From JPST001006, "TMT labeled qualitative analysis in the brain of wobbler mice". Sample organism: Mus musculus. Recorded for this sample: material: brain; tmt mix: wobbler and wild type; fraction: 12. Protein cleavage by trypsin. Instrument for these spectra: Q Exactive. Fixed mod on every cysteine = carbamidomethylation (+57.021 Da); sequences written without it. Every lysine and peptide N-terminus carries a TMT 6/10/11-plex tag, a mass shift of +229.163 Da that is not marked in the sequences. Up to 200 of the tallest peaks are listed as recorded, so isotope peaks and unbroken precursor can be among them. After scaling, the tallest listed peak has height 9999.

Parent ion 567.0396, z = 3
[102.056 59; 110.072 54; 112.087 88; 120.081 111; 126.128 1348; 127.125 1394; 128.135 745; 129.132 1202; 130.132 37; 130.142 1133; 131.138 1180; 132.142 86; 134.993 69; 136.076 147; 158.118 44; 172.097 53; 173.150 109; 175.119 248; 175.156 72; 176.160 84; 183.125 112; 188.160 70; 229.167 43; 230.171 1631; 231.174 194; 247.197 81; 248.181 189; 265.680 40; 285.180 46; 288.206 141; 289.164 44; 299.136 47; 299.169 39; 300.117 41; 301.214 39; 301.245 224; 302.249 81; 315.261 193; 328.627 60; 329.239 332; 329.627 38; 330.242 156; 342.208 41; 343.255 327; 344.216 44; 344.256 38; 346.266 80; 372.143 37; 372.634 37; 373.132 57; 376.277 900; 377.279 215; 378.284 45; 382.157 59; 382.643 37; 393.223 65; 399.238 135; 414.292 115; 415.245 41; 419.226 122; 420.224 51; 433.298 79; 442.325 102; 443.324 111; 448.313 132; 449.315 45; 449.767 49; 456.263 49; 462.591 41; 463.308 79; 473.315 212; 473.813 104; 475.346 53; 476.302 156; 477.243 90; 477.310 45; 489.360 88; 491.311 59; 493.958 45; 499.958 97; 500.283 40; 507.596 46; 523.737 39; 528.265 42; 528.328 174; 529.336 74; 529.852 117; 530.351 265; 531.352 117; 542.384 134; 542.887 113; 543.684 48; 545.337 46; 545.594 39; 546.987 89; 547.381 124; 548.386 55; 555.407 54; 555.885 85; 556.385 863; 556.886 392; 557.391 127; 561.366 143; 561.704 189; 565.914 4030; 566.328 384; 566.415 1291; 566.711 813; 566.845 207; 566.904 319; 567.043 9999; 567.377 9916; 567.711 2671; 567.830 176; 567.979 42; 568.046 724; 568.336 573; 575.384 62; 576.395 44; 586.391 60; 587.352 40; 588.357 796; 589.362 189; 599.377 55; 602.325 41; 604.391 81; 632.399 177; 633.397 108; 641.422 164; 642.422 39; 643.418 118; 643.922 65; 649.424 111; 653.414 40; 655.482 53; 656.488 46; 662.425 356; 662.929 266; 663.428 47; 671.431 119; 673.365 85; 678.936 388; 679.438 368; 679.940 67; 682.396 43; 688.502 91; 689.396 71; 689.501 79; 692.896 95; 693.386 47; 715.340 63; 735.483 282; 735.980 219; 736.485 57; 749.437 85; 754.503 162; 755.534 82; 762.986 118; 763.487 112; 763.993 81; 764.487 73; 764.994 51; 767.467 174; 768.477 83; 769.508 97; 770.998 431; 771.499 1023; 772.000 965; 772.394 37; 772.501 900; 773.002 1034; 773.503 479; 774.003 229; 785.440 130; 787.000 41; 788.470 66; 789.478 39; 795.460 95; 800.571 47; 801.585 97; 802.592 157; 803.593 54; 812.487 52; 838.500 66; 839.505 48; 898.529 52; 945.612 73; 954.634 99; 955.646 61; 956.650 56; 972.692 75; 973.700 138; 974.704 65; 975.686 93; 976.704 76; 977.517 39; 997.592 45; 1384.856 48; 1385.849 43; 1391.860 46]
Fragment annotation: [(376.277, "y1"), (588.357, "y3"), (945.612, "y4"), (473.315, "y4²⁺"), (529.852, "y5²⁺"), (586.391, "y6²⁺"), (643.418, "y7²⁺"), (678.936, "y8²⁺"), (343.255, "b1"), (414.292, "b2"), (641.422, "b4"), (754.503, "b5"), (556.385, "b6²⁺"), (662.425, "b8²⁺"), (547.381, "b6-H2O²⁺"), (653.414, "b8-H2O²⁺"), (315.261, "a1"), (561.366, "parent-NH3³⁺"), (567.043, "parent³⁺"), (230.171, "intact tag"), (126.128, "tag reporter"), (127.125, "tag reporter"), (128.135, "tag reporter"), (129.132, "tag reporter"), (130.132, "tag reporter"), (130.142, "tag reporter"), (131.138, "tag reporter"), (132.142, "tag reporter M+1"), (231.174, "intact tag M+1"), (344.256, "b1 M+1"), (377.279, "y1 M+1"), (378.284, "y1 M+2"), (473.813, "y4²⁺ M+1"), (556.886, "b6²⁺ M+1"), (557.391, "b6²⁺ M+2"), (561.704, "parent-NH3³⁺ M+1"), (567.377, "parent³⁺ M+1"), (567.711, "parent³⁺ M+2"), (568.046, "parent³⁺ M+3"), (589.362, "y3 M+1"), (642.422, "b4 M+1"), (643.922, "y7²⁺ M+1"), (662.929, "b8²⁺ M+1"), (663.428, "b8²⁺ M+2"), (679.438, "y8²⁺ M+1"), (679.940, "y8²⁺ M+2")]
Likeliest peptide: IANLLKPDK 0.99
Modified residues: only the fixed ones | Calculated monoisotopic mass: 1698.1012 Da | Bonds covered: 7 of 8 | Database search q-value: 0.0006 | From protein: Retinol-binding protein 1 (Rbp1, Q00915) | Measured neutral mass: 1698.097 Da | Order not fixed by the main ion series: P7-D8